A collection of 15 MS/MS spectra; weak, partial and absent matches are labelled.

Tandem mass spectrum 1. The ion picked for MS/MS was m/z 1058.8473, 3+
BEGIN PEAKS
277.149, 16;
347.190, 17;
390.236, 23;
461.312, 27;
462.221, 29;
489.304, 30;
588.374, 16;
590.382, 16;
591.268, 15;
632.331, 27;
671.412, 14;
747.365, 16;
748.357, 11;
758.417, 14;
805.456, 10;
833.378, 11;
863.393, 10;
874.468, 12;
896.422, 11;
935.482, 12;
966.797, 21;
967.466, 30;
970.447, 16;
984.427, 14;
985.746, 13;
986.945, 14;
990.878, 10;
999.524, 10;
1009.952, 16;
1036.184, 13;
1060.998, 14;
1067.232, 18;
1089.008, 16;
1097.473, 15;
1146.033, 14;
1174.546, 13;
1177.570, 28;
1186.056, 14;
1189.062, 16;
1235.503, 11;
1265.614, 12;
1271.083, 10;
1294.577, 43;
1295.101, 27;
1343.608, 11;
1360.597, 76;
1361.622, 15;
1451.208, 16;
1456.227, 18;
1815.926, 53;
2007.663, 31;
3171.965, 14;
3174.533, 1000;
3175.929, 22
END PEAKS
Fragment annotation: 277.149 [b2], 347.190 [y3], 390.236 [b3], 461.312 [a4], 462.221 [y4], 489.304 [b4], 588.374 [b5], 632.331 [y6], 671.412 [b6-H2O], 747.365 [y7], 966.797 [y27+++], 1089.008 [y20++], 1186.056 [y22++], 1343.608 [y25++], 1360.597 [y13], 3174.533 [precursor]
Best match: YLIVVTDGHPLEGYKEPC[Carbamidomethyl]GGLEDAVN[Deamidated]EAK, strong, 90%
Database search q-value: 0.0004 | Residues the ladder does not order: Y1-L2, T6-D7, G8-H9, P10-E16, P17-E22, A24-V25, E27-K29

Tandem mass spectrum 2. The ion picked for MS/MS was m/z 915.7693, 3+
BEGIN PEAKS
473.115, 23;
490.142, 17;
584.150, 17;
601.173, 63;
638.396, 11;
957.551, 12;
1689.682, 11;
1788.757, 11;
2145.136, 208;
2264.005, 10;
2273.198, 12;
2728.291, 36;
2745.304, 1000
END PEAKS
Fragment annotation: 473.115 [b3], 584.150 [b4-NH3], 601.173 [b4], 638.396 [y6], 957.551 [y9], 1689.682 [b14], 1788.757 [b15], 2145.136 [y20], 2264.005 [b20], 2273.198 [y21], 2745.304 [precursor]
Best match: C[Cysteinyl]SYQPTMEGVHTVHVTFAGVPIPR, weak, 40%; alternatively none of these, weak, 60%

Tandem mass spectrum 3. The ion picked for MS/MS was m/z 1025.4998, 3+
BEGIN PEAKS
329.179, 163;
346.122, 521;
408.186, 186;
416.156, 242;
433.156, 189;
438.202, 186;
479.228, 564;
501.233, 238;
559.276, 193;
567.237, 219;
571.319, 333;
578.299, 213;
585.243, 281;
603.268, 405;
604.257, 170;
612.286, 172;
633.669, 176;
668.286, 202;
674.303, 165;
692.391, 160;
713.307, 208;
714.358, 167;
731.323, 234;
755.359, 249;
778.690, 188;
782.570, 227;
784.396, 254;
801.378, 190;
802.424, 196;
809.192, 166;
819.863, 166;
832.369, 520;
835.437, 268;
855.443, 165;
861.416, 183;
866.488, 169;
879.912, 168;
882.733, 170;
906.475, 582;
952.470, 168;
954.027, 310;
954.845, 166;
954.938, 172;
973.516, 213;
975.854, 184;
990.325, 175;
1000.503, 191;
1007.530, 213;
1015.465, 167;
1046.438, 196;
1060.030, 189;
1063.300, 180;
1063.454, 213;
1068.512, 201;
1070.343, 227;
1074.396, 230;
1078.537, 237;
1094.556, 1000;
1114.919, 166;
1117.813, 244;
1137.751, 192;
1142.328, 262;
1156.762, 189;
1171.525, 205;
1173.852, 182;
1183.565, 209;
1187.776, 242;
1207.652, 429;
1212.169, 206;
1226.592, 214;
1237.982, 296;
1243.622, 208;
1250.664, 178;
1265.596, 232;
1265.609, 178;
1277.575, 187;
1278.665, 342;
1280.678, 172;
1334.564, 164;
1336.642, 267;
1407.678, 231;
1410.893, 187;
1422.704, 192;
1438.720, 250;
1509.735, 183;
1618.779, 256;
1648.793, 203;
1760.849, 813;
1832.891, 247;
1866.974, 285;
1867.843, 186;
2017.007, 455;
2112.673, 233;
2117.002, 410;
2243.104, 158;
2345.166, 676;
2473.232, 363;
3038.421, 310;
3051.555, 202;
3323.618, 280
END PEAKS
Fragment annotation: none
Best match: none found

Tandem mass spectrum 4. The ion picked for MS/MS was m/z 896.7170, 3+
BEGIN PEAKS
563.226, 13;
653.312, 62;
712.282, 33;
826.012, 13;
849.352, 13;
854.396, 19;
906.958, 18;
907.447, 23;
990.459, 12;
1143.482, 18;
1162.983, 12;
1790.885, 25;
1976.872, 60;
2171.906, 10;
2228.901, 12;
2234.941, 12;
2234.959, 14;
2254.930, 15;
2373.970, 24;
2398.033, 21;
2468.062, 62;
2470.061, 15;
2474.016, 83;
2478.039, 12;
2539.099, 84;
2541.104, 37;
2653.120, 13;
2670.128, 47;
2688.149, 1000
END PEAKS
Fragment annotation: 653.312 [b13++], 712.282 [y6], 849.352 [y7], 854.396 [b9], 1143.482 [y20++], 1976.872 [b18], 2171.906 [y18], 2228.901 [y19], 2468.062 [b22], 2474.016 [y22], 2539.099 [b23], 2688.149 [precursor]
Best match: TLTSGGHAEHEGKPYC[Carbamidomethyl]NHPC[Carbamidomethyl]YAAM, strong, 90%
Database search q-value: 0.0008 | Residues the ladder does not order: T1-L2, T3-S4, H7-E9, H10-K13, P14-N17, P19-A22

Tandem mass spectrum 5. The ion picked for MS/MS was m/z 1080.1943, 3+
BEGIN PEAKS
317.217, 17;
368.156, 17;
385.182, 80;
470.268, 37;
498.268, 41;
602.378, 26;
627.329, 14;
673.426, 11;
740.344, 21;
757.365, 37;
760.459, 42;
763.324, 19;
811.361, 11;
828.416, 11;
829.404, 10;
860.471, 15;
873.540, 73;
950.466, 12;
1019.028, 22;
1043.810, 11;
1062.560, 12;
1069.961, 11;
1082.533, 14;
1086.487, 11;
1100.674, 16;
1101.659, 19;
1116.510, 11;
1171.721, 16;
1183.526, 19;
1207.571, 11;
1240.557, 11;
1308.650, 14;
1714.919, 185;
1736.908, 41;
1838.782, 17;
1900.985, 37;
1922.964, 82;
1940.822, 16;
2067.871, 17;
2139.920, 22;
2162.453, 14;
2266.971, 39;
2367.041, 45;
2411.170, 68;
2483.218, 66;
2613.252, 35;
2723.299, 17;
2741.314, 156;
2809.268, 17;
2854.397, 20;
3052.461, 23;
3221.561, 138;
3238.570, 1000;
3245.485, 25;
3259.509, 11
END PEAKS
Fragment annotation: 317.217 [y3], 368.156 [b4-NH3], 385.182 [b4], 498.268 [b5], 673.426 [y7], 740.344 [b7-NH3], 757.365 [b7], 760.459 [y8], 828.416 [b8], 873.540 [y9], 1100.674 [y11], 1116.510 [b10], 1171.721 [y12], 1714.919 [y17], 1838.782 [b17], 1922.964 [y19], 2067.871 [b19], 2266.971 [b21], 2411.170 [y23], 2613.252 [y25], 2723.299 [y26-H2O], 2741.314 [y26], 2809.268 [b27], 2854.397 [y27], 3238.570 [precursor]
Best match: ANQAIQMAC[Carbamidomethyl]QSLGEPGC[Carbamidomethyl]TQAQVLSAATIVAK with a sodium ion in place of a proton (+21.982 Da) (unlocalised), strong, 90%

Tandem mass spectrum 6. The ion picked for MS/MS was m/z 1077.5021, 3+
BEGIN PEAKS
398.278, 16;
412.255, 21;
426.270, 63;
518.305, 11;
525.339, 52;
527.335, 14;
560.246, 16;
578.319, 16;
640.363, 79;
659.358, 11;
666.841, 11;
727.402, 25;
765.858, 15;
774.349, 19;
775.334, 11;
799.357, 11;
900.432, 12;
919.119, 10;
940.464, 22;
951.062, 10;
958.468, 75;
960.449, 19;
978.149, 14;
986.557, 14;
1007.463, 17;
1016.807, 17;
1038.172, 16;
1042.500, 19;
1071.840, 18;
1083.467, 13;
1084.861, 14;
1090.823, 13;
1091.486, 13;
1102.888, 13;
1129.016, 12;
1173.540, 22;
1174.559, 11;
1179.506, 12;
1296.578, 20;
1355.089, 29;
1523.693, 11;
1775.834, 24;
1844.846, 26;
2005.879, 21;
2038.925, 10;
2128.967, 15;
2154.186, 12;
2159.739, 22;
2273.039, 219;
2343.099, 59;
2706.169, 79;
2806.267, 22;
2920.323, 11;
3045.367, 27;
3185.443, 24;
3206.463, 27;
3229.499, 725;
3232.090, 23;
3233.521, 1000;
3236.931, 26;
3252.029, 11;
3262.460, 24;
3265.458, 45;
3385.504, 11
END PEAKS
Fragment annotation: 398.278 [a5], 412.255 [int SKPV], 426.270 [b5], 525.339 [b6], 640.363 [b7], 727.402 [b8], 940.464 [b10-H2O], 958.468 [b10], 1523.693 [y28++], 2005.879 [y17], 2273.039 [y20], 2706.169 [y24]
Best match: ALGALVDSC[Carbamidomethyl]APGLC[Carbamidomethyl]PDWDSWDASKPVTN[Deamidated]AR, moderate, 70%; alternatively none of these, very weak, 30%

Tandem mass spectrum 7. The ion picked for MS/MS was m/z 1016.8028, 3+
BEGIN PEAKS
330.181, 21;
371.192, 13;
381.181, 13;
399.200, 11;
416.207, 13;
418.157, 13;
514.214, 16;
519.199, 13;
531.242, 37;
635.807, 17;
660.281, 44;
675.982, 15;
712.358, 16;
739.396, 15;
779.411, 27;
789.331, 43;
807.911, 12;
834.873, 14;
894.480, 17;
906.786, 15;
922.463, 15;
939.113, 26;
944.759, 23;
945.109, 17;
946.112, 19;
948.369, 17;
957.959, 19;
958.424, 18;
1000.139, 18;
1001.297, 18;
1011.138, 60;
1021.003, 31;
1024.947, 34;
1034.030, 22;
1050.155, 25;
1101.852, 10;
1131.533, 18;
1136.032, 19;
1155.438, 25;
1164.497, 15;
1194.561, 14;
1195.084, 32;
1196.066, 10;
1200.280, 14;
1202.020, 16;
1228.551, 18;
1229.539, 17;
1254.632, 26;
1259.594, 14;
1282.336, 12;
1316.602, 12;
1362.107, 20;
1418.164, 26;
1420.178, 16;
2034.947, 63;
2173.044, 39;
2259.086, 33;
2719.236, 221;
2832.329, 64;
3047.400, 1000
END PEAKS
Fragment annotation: 416.207 [b4], 514.214 [b5-NH3], 531.242 [b5], 635.807 [y11++], 660.281 [b6], 789.331 [b7], 922.463 [y16++], 957.959 [y17++], 1194.561 [y21++], 1316.602 [y23++], 2259.086 [y20], 2719.236 [y24], 2832.329 [y25], 3047.400 [precursor]
Best match: TNISDEESEQATEMLVHNAQNLMQ[Deamidated]SVK selected as M+1, moderate, 65%; alternatively TNISDEESEQ[Deamidated]ATEMLVHNAQNLMQSVK selected as M+1, very weak, 20%; alternatively none of these, very weak, 15%

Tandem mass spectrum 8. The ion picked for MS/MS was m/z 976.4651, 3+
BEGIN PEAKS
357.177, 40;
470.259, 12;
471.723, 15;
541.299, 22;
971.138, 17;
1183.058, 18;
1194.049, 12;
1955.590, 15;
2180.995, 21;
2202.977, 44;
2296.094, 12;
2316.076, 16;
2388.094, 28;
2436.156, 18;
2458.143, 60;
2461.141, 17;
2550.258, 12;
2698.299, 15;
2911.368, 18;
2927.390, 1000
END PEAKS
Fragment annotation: 357.177 [b3], 470.259 [b4], 471.723 [y8++], 541.299 [b5], 1194.049 [y20++], 2202.977 [y18], 2316.076 [y19], 2458.143 [y21], 2927.390 [precursor]
Best match: VEQIAAIAQELNELDYYDSHNVNTR and a sodium ion in place of a proton (+21.982 Da), position not fixed by the fragments, weak, 40%; alternatively none of these, weak, 60%

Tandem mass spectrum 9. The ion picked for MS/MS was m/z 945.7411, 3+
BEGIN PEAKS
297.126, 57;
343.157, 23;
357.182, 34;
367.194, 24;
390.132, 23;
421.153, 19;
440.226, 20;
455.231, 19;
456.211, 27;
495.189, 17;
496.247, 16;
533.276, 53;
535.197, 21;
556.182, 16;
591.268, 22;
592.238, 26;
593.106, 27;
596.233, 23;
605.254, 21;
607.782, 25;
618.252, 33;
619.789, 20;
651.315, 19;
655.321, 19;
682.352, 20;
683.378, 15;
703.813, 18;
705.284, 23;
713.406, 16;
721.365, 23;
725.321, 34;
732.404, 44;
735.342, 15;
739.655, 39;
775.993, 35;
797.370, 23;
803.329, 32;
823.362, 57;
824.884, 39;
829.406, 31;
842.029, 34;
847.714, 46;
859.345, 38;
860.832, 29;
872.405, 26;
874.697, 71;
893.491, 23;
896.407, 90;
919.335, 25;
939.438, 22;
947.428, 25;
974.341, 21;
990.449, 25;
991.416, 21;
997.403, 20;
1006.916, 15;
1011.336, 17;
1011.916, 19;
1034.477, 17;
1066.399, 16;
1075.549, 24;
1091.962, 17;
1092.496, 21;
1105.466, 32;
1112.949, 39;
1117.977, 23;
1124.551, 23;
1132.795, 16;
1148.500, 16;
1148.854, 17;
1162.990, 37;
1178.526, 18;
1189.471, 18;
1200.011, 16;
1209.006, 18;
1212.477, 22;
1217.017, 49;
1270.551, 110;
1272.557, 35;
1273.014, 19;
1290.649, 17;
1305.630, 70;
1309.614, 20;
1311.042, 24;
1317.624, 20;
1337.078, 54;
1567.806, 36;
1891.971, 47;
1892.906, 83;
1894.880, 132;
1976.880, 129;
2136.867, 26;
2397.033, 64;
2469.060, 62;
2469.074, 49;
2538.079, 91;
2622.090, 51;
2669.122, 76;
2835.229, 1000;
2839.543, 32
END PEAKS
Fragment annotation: 297.126 [y2], 859.345 [y7], 991.416 [y16++], 1217.017 [y21++], 1305.630 [b13], 1311.042 [y23++], 1976.880 [b18], 2397.033 [b21], 2835.229 [precursor]
Best match: TLTSGGHAEHEGKPYC[Carbamidomethyl]NHPC[Carbamidomethyl]YAAMF, moderate, 75%; alternatively none of these, very weak, 25%

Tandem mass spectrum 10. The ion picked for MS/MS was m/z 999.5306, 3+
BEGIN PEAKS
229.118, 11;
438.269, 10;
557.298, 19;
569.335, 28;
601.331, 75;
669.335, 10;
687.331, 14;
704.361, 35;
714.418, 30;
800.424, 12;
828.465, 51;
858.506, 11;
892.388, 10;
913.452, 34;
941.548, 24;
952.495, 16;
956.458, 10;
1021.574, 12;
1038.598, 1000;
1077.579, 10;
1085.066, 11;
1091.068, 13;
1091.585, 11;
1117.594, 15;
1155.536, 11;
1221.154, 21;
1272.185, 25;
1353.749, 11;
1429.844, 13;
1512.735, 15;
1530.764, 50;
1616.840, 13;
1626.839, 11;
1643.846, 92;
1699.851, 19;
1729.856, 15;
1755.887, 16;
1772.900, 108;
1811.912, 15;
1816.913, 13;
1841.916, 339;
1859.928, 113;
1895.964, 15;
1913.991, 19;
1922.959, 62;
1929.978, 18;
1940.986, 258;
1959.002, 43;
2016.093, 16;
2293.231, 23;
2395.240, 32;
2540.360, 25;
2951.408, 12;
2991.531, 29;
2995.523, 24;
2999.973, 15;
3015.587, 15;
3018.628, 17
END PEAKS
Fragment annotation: 229.118 [b2], 557.298 [b5], 569.335 [y10++], 601.331 [y5], 687.331 [b6-NH3], 704.361 [b6], 714.418 [y6], 800.424 [b7-NH3], 828.465 [y7], 941.548 [y8], 952.495 [y17++], 1021.574 [y9-NH3], 1038.598 [y9], 1085.066 [b19++], 1353.749 [y12], 1512.735 [b13-H2O], 1530.764 [b13], 1626.839 [b14-NH3], 1643.846 [b14], 1755.887 [b15-NH3], 1772.900 [b15], 1841.916 [b16-H2O], 1859.928 [b16], 1940.986 [b17-H2O], 1959.002 [b17], 2293.231 [y20]
Best match: LN[Deamidated]NLTFLYLDHNALESVPLNLPESLR, strong, 90%
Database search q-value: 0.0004 | Residues the ladder does not order: L1-N2, N3-T5, L7-L9, D10-A13, P22-R26

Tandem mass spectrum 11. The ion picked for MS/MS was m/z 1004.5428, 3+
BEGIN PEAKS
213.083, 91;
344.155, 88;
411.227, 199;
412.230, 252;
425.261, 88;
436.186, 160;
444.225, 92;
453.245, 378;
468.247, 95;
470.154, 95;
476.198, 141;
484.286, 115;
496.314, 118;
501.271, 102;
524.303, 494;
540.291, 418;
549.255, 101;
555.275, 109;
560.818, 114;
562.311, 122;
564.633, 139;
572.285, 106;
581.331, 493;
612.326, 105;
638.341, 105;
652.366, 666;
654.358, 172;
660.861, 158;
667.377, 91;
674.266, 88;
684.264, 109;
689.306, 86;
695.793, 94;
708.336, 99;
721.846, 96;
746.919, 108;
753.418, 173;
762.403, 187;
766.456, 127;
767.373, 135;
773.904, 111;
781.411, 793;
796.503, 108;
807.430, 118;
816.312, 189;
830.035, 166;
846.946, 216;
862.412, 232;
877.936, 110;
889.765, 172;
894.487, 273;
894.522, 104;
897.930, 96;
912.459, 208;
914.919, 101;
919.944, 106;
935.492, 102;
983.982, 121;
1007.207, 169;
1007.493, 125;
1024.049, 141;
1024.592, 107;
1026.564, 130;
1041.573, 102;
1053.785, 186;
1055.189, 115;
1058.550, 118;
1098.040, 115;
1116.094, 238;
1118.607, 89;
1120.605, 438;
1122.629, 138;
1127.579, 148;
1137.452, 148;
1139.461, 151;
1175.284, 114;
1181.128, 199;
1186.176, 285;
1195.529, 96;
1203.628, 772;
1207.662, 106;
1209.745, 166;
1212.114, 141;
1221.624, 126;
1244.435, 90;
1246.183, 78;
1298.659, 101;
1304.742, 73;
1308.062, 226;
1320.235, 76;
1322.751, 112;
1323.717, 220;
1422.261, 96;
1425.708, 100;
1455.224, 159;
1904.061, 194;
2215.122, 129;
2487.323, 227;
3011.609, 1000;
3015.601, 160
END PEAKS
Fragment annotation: none
Best match: unassigned

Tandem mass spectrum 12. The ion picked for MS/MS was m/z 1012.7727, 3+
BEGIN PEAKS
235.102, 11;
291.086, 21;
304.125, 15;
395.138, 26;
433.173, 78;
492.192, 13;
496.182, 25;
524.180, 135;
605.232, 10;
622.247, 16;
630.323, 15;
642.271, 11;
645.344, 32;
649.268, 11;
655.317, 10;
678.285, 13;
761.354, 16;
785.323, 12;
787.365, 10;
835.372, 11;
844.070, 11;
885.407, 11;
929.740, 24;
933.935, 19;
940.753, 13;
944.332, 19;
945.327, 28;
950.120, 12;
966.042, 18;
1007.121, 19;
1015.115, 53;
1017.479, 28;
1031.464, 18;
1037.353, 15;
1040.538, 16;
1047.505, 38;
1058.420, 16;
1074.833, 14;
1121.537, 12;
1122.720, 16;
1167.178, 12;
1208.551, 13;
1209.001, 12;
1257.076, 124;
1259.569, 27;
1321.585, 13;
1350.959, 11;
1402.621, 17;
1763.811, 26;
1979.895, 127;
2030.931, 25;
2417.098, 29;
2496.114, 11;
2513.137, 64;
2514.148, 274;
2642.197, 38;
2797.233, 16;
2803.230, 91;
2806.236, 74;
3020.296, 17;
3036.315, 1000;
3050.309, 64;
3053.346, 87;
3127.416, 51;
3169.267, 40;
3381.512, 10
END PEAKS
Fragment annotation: 395.138 [b3], 524.180 [b4], 645.344 [y5], 649.268 [int PC[Carbamidomethyl]YIN[Deamidated]], 761.354 [y12++], 944.332 [b7], 1208.551 [y19++], 1257.076 [y20++], 1321.585 [y21++], 1763.811 [y14], 1979.895 [y16], 2496.114 [y20-NH3], 2513.137 [y20], 2642.197 [y21], 3036.315 [precursor]
Best match: AYC[Carbamidomethyl]EPC[Carbamidomethyl]YIN[Deamidated]TLEQC[Carbamidomethyl]NVC[Carbamidomethyl]SKPIMER, strong, 85%; alternatively none of these, very weak, 15%
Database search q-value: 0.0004 | Residues the ladder does not order: A1-C3, C6-Y7, N9-T10, L11-E12, Q13-K19, P20-R24

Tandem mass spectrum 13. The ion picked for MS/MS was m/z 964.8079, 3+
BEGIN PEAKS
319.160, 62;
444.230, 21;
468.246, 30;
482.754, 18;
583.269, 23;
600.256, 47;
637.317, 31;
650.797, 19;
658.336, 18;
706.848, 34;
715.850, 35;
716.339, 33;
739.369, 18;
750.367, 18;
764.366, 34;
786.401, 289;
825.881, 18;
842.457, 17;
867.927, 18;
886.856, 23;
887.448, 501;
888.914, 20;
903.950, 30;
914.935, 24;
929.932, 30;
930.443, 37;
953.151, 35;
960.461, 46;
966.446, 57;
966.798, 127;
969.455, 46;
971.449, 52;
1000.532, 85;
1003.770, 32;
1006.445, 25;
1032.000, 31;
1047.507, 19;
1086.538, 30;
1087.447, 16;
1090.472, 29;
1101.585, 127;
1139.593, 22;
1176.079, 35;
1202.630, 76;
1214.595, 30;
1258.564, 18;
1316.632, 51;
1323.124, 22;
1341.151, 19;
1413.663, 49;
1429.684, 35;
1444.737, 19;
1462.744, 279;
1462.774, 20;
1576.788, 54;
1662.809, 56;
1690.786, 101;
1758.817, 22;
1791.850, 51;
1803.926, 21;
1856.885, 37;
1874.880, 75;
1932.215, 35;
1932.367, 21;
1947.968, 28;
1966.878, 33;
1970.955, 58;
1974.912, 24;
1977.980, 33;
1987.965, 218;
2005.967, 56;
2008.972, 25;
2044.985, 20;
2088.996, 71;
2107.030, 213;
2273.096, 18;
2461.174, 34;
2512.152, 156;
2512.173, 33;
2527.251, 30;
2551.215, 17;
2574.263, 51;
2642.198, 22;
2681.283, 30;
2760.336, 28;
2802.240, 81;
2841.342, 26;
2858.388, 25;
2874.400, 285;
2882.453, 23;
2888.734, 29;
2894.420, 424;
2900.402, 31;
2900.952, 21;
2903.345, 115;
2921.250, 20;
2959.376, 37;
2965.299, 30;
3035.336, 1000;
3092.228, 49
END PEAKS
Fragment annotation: 319.160 [y3], 444.230 [y8++], 468.246 [int PQEI], 583.269 [int PQEIN[Deamidated]], 706.848 [b13-H2O++], 715.850 [b13++], 764.366 [b14++], 786.401 [y7], 867.927 [y16++], 887.448 [y8], 960.461 [y18-NH3++], 1000.532 [y9], 1101.585 [y10], 1202.630 [y11], 1316.632 [b12], 1413.663 [b13-NH3], 1444.737 [y13-H2O], 1462.744 [y13], 1576.788 [y14], 1690.786 [b15], 1791.850 [b16], 1874.880 [b17-H2O], 1977.980 [a18], 1987.965 [b18-H2O], 2005.967 [b18], 2088.996 [b19-H2O], 2107.030 [b19], 2461.174 [b22], 2551.215 [y23], 2574.263 [b23]
Best match: IVQ[Deamidated]TYHVNMAGTNPYTTITPQEIN[Deamidated]GK, very weak, 35%; alternatively IVQTYHVN[Deamidated]MAGTNPYTTITPQEIN[Deamidated]GK, very weak, 10%; alternatively IVQTYHVNMAGTN[Deamidated]PYTTITPQEIN[Deamidated]GK, very weak, 5%; alternatively none of these, weak, 50%

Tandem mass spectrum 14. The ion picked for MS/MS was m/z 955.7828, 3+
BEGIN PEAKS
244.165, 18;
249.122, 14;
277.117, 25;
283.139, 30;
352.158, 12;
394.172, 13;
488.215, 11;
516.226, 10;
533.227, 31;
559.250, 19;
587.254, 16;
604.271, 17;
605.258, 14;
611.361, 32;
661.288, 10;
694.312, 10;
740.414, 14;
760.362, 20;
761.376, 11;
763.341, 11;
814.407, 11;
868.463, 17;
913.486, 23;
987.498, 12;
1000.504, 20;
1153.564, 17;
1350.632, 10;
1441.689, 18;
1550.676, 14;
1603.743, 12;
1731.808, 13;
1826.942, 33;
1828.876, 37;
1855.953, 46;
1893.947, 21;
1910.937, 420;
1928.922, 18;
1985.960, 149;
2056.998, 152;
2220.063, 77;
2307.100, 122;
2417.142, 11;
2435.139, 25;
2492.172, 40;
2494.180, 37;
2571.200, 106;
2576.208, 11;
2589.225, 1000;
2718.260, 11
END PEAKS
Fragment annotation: 249.122 [a2], 277.117 [b2], 283.139 [int PGQ], 559.250 [b5], 604.271 [int PGQSYA], 611.361 [y5], 740.414 [y6], 868.463 [y7], 1350.632 [y24-H2O++], 1910.937 [y16-H2O], 1928.922 [y16], 1985.960 [y17], 2056.998 [y18], 2220.063 [y19], 2307.100 [y20], 2417.142 [y21-H2O], 2435.139 [y21], 2492.172 [y22], 2571.200 [y23-H2O], 2589.225 [y23], 2718.260 [y24]
Best match: FEPGQSYAGVVQ[Deamidated]YSHSQMQEHVSLR, very weak, 30%; alternatively FEPGQSYAGVVQYSHSQ[Deamidated]MQEHVSLR, very weak, 30%; alternatively FEPGQSYAGVVQYSHSQMQ[Deamidated]EHVSLR, very weak, 20%; alternatively none of these, very weak, 20%

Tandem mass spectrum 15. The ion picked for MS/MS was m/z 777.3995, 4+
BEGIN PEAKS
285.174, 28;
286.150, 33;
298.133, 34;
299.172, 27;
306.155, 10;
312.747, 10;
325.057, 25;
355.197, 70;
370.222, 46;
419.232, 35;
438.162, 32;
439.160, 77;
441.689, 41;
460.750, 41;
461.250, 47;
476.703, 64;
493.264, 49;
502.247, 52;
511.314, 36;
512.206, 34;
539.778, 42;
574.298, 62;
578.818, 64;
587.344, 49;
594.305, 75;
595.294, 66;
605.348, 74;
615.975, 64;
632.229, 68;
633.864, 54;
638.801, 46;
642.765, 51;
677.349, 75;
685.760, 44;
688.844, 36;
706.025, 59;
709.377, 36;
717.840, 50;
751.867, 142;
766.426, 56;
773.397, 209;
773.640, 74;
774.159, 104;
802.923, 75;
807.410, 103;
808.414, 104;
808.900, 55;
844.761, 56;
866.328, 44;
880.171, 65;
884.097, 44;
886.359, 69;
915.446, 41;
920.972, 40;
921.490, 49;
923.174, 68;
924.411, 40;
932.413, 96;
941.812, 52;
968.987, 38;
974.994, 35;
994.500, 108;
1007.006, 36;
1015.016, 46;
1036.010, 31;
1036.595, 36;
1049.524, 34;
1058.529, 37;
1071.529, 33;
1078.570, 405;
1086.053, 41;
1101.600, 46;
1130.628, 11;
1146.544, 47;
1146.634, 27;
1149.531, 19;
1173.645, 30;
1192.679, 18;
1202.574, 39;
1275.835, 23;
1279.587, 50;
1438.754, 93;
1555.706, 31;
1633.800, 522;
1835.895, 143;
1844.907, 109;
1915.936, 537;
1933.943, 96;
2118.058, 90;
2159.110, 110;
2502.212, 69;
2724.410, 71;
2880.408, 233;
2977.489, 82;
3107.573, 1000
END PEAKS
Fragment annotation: 299.172 [int NAL], 460.750 [y8++], 461.250 [y8++ 13C], 539.778 [y10++], 578.818 [b12-NH3++], 605.348 [y5], 706.025 [b21+++], 802.923 [y15++], 807.410 [y7], 808.414 [b16-H2O++], 808.900 [b16-NH3++], 941.812 [b28+++], 1015.016 [b20++], 1036.010 [y19++], 1036.595 [b11], 1049.524 [b21-H2O++], 1058.529 [b21++], 1071.529 [y20++], 1078.570 [y10], 1173.645 [b12], 1633.800 [b16], 1844.907 [b18], 1915.936 [b19], 1933.943 [y18], 2502.212 [b25]
Best match: KVAD[Dehydrated]ALTNAVAHVDDMPNALSALSDLHAHK, very weak, 25%; alternatively KVADALT[Dehydrated]NAVAHVDDMPNALSALSDLHAHK, very weak, 10%; alternatively none of these, moderate, 65%

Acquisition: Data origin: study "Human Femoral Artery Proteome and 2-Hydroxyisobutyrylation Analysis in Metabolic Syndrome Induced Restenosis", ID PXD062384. Sample source (organism): Homo sapiens. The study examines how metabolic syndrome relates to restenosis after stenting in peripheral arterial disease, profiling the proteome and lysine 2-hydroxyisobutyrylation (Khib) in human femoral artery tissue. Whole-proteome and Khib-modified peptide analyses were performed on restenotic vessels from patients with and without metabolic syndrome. The peptides come from proteins digested with trypsin. Acquired on timsTOF Pro. Where isotope peaks gave a fragment's charge, it was converted to its singly charged m/z.